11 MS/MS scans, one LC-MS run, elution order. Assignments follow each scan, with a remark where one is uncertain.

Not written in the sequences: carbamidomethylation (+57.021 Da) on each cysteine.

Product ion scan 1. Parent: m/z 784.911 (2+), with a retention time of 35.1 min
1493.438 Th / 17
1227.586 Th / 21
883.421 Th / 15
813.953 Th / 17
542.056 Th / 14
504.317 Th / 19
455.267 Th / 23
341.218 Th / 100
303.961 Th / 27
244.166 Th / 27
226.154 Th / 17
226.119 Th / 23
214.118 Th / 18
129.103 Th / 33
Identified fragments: 244.166 is y2 +PK, 341.218 is y3 +P, 214.118 is b2 +VN, 129.103 is y1-H2O, 226.154 is y2-H2O
Interpretation: VNKDDIQK(ac)MNPPK
Certainty: favoured, 80%
Alternative assignments: VNK(ac)DDIQKMNPPK - outside chance, 10%
Neutral mass: 1567.807 Da

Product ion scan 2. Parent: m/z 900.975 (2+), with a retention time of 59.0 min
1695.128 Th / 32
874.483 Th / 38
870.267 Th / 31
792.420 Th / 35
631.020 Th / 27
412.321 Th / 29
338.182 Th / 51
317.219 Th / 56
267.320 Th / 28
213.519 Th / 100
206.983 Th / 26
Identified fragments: 317.219 is y2 +K(ac)K, 874.483 is y7, 338.182 is b3 +SIH
Interpretation: SIHSFQNLGIQCVK(ac)K
Certainty: uncertain, 50%
Alternative assignments: SIHSFQNLGIQCVKK(ac) - outside chance, 10%
Neutral mass: 1799.935 Da

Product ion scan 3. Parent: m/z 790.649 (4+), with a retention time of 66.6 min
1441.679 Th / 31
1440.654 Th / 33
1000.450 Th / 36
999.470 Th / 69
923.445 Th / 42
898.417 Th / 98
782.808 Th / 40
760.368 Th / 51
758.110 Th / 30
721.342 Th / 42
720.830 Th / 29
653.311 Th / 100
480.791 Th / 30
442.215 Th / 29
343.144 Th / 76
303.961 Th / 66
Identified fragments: 898.417 is y8, 999.470 is y9 +T, 1440.654 is y13, 720.830 is y13 2+, 760.368 is b7, 923.445 is b8 +Y, 653.311 is b12-H2O 2+, 343.144 is int(PNM)
Interpretation: ALSDHHVYLEGTLLK(ac)PNMVTPGHACTQK
Certainty: uncertain, 60%
Alternative assignments: -
Neutral mass: 3158.567 Da

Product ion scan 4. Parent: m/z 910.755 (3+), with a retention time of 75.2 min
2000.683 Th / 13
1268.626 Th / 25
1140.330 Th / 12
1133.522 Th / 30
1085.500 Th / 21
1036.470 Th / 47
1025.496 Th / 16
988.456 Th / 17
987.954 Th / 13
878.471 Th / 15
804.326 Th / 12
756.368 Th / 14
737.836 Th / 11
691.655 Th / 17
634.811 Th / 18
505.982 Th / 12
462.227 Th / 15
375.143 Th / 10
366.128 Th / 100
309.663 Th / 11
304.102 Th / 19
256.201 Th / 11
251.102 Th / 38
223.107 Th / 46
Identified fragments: 1268.626 is y10, 634.811 is y10 2+, 987.954 is y16 2+, 1036.470 is y17 2+ +P, 1133.522 is y19 2+ +PP, 251.102 is b2 +SY, 366.128 is b3 +D, 756.368 is b7, 223.107 is a2, 988.456 is y16 2+ iso1
Interpretation: SYDVPPPPMEPDHPFYSNISK(ac)DR
Certainty: probable, 90%
Alternative assignments: -
Explained intensity: 64% | Backbone bonds with an ion: 6 of 22 | Organism: Mus musculus | Neutral mass: 2729.243 Da | Order not shown by the fragments: S1-Y2, P8-H13, P14-R23

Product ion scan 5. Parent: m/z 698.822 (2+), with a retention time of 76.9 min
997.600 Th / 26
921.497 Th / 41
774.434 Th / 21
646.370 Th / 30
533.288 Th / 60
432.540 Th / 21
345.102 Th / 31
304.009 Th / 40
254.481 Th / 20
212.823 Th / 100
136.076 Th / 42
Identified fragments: 533.288 is y4, 646.370 is y5 +I, 774.434 is y6 +Q, 921.497 is y7 +F, 345.102 is b3 +DDN
Interpretation: DDNMFQIGK(ac)MR
Certainty: secure, 99%
Alternative assignments: -
Explained intensity: 42% | Backbone bonds with an ion: 5 of 10 | Organism: Mus musculus | Neutral mass: 1395.629 Da | Order not shown by the fragments: D1-N3, G8-R11

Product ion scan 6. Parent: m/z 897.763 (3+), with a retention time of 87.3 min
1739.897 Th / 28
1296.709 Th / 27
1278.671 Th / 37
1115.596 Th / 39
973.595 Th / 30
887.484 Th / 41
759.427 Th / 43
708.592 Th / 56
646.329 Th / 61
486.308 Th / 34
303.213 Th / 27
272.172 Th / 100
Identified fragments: 272.172 is y2 +PR, 486.308 is y4 +TI, 646.329 is y5 +C, 759.427 is y6 +L, 887.484 is y7 +Q
Interpretation: KYEFSPQTLCCYGK(ac)QLCTIPR
Certainty: favoured, 70%
Alternative assignments: K(ac)YEFSPQTLCCYGKQLCTIPR - outside chance, 15%
Neutral mass: 2690.267 Da

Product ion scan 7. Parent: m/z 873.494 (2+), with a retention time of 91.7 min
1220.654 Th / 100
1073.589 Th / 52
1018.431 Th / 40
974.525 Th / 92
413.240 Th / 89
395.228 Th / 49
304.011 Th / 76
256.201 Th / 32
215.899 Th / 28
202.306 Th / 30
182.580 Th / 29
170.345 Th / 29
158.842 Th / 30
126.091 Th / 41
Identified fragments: 974.525 is y9, 1073.589 is y10 +V, 1220.654 is y11 +F, 413.240 is b3 +LEK(ac), 395.228 is b3-H2O, 126.091 is imm K(ac)-NH3
Interpretation: LEK(ac)LFVTNDAATILR
Certainty: probable, 90%
Alternative assignments: -
Explained intensity: 59% | Backbone bonds with an ion: 4 of 14 | Neutral mass: 1744.973 Da | Order not shown by the fragments: L1-K3, T7-R15

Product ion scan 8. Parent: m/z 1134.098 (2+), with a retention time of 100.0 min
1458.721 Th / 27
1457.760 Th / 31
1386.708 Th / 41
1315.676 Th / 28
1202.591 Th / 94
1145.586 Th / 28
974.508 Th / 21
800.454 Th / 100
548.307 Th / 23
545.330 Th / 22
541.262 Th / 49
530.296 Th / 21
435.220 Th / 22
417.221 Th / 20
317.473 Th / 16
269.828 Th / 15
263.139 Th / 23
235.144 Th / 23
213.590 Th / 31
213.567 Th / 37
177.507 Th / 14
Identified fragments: 545.330 is y4, 800.454 is y7 +PSA, 974.508 is y9 +SS, 1145.586 is y11 +GN, 1202.591 is y12 +G, 1315.676 is y13 +L, 1386.708 is y14 +A, 1457.760 is y15 +A, 263.139 is b2 +YV, 235.144 is a2, 435.220 is int(ASYL), 541.262 is int(PSAK(ac)D)
Interpretation: YVASYLLAALGGNSSPSAK(ac)DIK
Certainty: probable, 85%
Alternative assignments: YVASYLLAALGGNSSPSAKDIK(ac) - outside chance, 5%
Explained intensity: 70% | Backbone bonds with an ion: 9 of 21 | Neutral mass: 2266.181 Da | Order not shown by the fragments: Y1-V2, A3-L7, G12-N13, P16-A18, K19-K22

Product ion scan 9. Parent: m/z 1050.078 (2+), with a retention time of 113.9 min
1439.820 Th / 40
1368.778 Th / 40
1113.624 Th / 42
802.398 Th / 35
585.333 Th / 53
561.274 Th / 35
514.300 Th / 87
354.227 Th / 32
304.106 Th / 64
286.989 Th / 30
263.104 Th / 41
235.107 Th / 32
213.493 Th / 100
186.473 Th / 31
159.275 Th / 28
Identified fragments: 514.300 is y4, 585.333 is y5 +A, 1113.624 is y10, 1368.778 is y13 +AAI, 1439.820 is y14 +A, 263.104 is b2 +DF, 561.274 is b6, 802.398 is b9 +VAA, 235.107 is a2
Interpretation: DFLAGGVAAAISK(ac)TAVAPIER
Certainty: probable, 90%
Alternative assignments: -
Explained intensity: 59% | Backbone bonds with an ion: 8 of 20 | Organism: Mus musculus | Neutral mass: 2098.141 Da | Order not shown by the fragments: D1-F2, L3-G6, A10-I11, S12-V16, P18-R21

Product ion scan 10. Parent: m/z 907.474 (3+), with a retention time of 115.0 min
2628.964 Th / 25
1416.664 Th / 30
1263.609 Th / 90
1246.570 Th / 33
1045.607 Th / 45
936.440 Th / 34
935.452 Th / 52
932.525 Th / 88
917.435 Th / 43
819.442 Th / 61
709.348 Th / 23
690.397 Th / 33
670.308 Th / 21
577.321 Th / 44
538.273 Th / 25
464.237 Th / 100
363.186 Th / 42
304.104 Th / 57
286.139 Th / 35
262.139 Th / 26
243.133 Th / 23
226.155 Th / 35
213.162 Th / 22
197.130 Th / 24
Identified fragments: 262.139 is y2 +DK, 363.186 is y3 +T, 464.237 is y4 +T, 577.321 is y5 +I, 690.397 is y6 +I, 819.442 is y7 +E, 932.525 is y8 +L, 1045.607 is y9 +L, 213.162 is b2 +VI, 538.273 is b5 +GMH, 935.452 is b8 +YFS, 1246.570 is b11 +PVD, 917.435 is b8-H2O, 197.130 is int(PV), 243.133 is int(LE), 286.139 is int(DK(ac))
Interpretation: VIGMHYFSPVDK(ac)MQLLEIITTDK
Certainty: secure, 99%
Alternative assignments: -
Explained intensity: 69% | Backbone bonds with an ion: 12 of 22 | Organism: Mus musculus | Neutral mass: 2719.400 Da | Order not shown by the fragments: V1-I2, G3-H5, Y6-S8, P9-D11, K12-Q14, D22-K23

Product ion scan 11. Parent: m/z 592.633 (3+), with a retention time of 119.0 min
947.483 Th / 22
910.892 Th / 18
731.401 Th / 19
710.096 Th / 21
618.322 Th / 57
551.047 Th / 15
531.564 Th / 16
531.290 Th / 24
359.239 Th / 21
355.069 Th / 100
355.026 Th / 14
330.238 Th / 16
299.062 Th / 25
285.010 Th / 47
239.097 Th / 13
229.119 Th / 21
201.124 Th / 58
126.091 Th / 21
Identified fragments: 359.239 is y3 +LAR, 531.290 is y5 +GD, 618.322 is y6 +S, 731.401 is y7 +I, 947.483 is y9 +SE, 229.119 is b2 +DL, 201.124 is a2, 126.091 is imm K(ac)-NH3
Interpretation: DLMADLK(ac)SEISGDLAR
Certainty: probable, 90%
Alternative assignments: -
Explained intensity: 46% | Backbone bonds with an ion: 6 of 15 | Neutral mass: 1774.877 Da | Order not shown by the fragments: D1-L2, M3-K7, S8-E9, G12-D13, L14-R16

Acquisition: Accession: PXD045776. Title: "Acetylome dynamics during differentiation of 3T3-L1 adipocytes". The sample analysed here came from Mus musculus. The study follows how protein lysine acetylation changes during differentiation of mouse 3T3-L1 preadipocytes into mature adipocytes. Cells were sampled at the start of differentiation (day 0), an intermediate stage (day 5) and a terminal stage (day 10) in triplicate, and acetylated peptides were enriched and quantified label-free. Sample details: strain: 3T3-L1; material: differentiating adipocyte cells; extract: acetyl-lysine peptide immunoaffinity enrichment. Proteolysis: trypsin. The instrument in this experiment was Q Exactive HF.